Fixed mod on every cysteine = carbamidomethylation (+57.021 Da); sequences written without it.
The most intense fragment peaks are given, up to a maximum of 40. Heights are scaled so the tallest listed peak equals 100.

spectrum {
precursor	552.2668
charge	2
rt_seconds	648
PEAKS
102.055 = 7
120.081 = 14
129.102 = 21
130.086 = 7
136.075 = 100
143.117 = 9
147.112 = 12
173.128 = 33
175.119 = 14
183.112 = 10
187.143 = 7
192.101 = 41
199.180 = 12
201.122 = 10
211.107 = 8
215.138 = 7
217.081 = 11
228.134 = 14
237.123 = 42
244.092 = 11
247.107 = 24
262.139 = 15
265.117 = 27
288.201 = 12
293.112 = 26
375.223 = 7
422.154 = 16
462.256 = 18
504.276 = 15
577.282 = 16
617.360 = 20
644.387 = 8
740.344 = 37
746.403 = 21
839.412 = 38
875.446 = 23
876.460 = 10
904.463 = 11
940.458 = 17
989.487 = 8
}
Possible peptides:
1. YTVYDSLDK (prob. 99%)
Mods: none; Formula: C50H74N10O18; Monoisotopic mass: 1102.5183 Da; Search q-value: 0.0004; Neutral mass: 1102.519 Da; Order not shown by the fragments: none
Peak identities: 129.102 [y1-H2O], 130.086 [y1-NH3], 136.075 [imm Y], 147.112 [y1], 173.128 [int TV-CO], 183.112 [int TV-H2O], 201.122 [int TV], 237.123 [a2], 247.107 [b2-H2O], 262.139 [y2], 265.117 [b2], 375.223 [y3], 462.256 [y4], 577.282 [y5], 740.344 [y6], 839.412 [y7], 940.458 [y8]
Probable co-eluting peptide: LNEELSELR [z=2] - 175.119 [y1], 228.134 [b2], 288.201 [y2], 504.276 [y4], 617.360 [y5], 746.403 [y6], 875.446 [y7], 989.487 [y8]

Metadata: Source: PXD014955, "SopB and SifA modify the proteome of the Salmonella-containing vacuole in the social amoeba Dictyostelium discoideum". The study covers Dictyostelium discoideum and Salmonella enterica subsp. enterica serovar Typhimurium str. 14028S. Experimental condition: fraction: gel slice 3. The digest was prepared with trypsin. The instrument in this experiment was Q Exactive; ions were fragmented by HCD.